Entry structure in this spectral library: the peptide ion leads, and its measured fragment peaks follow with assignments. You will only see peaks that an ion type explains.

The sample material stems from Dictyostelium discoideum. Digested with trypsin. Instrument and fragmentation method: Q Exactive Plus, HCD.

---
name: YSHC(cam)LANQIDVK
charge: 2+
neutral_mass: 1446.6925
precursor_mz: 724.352
masses: [129.102, 130.085, 136.075, 147.112, 225.097, 246.180, 298.096, 370.148, 388.161, 599.301, 787.424, 900.521, 1060.547, 1202.508]
heights: [470, 486, 301, 999, 344, 939, 221, 289, 350, 812, 787, 337, 470, 236]
annotation: ["y1-H2O", "y1-NH3", "imm. Y", "y1", "int. SH", "y2", "int. HC(cam)", "b3-H2O", "b3", "y10^2+", "y7", "y8", "y9", "b10"]
Posterior probability: 99%

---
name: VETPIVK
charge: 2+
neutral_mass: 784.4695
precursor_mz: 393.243
masses: [129.102, 130.087, 147.113, 171.113, 183.149, 199.107, 201.123, 203.102, 211.144, 213.087, 228.170, 228.663, 229.118, 231.098, 246.182, 310.213, 330.165, 359.266, 384.237, 411.261, 441.235, 456.319, 522.296, 539.355, 557.366, 668.398, 686.410]
heights: [273, 216, 249, 26, 235, 33, 713, 33, 213, 34, 26, 22, 682, 32, 267, 99, 20, 59, 304, 107, 16, 383, 25, 100, 999, 205, 501]
annotation: ["y1-H2O", "y1-NH3", "y1", "int. TP-CO", "int. PI-CO", "int. TP", "a2", "int. ET-CO", "int. PI", "int. ET-H2O", "y2-H2O", "y4^2+", "b2", "int. ET", "y2", "int. PIV", "b3", "y3", "prec-H2O^2+", "int. TPIV", "int. ETPI", "y4", "b5-H2O", "y5-H2O", "y5", "y6-H2O", "y6"]
Posterior probability: 99%

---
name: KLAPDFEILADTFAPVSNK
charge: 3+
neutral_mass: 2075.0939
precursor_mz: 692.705
masses: [129.102, 130.086, 141.101, 147.112, 169.097, 187.071, 197.129, 213.087, 221.128, 249.123, 261.156, 272.658, 284.162, 295.211, 313.223, 320.160, 348.188, 489.199, 514.298, 516.265, 525.299, 544.310, 549.815, 607.330, 615.344, 649.349, 657.855, 686.706, 687.035, 722.389, 731.386, 762.418, 766.891, 767.908, 801.418, 863.463, 914.498, 978.490, 1027.579, 1049.525]
heights: [442, 71, 64, 115, 56, 66, 60, 95, 436, 297, 114, 72, 71, 72, 104, 85, 334, 346, 94, 87, 62, 999, 79, 62, 609, 64, 88, 97, 138, 90, 91, 362, 75, 72, 437, 106, 505, 323, 227, 283]
annotation: ["y1-H2O", "y1-NH3", "int. AP-CO", "y1", "int. AP", "int. AD", "b4-NH3^2+", "int. PD", "int. TF-CO", "int. TF", "y2", "y5^2+", "int. PVS", "b3-H2O", "b3", "int. TFA", "y3", "int. PDFE", "b9^2+", "y10-H2O^2+", "b5", "y5", "b10^2+", "b11^2+", "y6", "b12-NH3^2+", "b12^2+", "prec-H2O^3+", "prec-NH3^3+", "b13-H2O^2+", "b13^2+", "y7", "b14^2+", "y14-NH3^2+", "b7", "y8", "b8", "y9", "b9", "y10"]
Posterior probability: 99%